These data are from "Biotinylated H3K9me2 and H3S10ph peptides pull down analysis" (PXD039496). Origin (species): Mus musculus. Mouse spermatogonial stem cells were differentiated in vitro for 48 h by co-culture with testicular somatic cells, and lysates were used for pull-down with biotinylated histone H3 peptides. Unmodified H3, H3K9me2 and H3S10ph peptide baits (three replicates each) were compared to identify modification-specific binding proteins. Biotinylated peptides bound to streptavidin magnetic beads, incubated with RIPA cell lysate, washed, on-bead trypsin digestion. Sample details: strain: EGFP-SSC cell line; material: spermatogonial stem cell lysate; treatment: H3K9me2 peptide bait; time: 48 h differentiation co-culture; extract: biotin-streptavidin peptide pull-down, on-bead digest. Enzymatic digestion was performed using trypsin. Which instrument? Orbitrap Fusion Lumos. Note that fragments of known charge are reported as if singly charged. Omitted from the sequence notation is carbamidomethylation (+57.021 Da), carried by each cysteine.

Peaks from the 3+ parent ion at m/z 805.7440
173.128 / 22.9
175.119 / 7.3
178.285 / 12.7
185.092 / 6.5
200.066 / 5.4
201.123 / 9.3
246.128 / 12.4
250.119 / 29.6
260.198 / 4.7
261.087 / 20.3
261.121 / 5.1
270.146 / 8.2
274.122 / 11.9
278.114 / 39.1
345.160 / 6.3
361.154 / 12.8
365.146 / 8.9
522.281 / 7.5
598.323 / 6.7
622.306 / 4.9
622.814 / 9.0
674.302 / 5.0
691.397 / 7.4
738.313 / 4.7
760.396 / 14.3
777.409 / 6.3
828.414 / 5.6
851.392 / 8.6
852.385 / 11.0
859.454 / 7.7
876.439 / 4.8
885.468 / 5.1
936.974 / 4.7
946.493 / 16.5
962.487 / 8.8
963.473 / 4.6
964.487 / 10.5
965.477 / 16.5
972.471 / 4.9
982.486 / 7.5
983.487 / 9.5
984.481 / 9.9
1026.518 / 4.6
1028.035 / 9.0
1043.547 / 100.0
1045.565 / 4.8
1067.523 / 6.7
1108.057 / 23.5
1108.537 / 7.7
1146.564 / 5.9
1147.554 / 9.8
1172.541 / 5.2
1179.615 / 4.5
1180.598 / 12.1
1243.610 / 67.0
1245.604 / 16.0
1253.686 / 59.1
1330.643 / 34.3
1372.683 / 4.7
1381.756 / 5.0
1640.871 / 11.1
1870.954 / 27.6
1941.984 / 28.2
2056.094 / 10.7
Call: SICLATESGDKPIPSVTENIQR
Assignment confidence: secure
Mods: only the fixed ones
Monoisotopic mass: 2414.2111 Da
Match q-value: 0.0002
Order not shown by the fragments: S1-I2, G9-D10, P12-I13, T17-Q21
Fragment ions: 175.12 y1 | 760.40 y6 | 859.45 y7 | 946.49 y8 | 1043.55 y9 | 522.28 y9++ | 1253.69 y11 | 1381.76 y12 | 691.40 y12++ | 777.41 y14++ | 1640.87 y15 | 885.47 y16++ | 1870.95 y17 | 1941.98 y18 | 1028.04 y19++ | 1108.06 y20++ | 201.12 b2 | 361.15 b3 | 1372.68 b13 | 828.41 b16++ | 1026.52 y9-NH3 | 876.44 y16-H2O++ | 962.49 y18-H2O++ | 173.13 a2 | 185.09 int(PS) | 246.13 int(IC-CO) | 274.12 int(IC) | 345.16 int(CLA)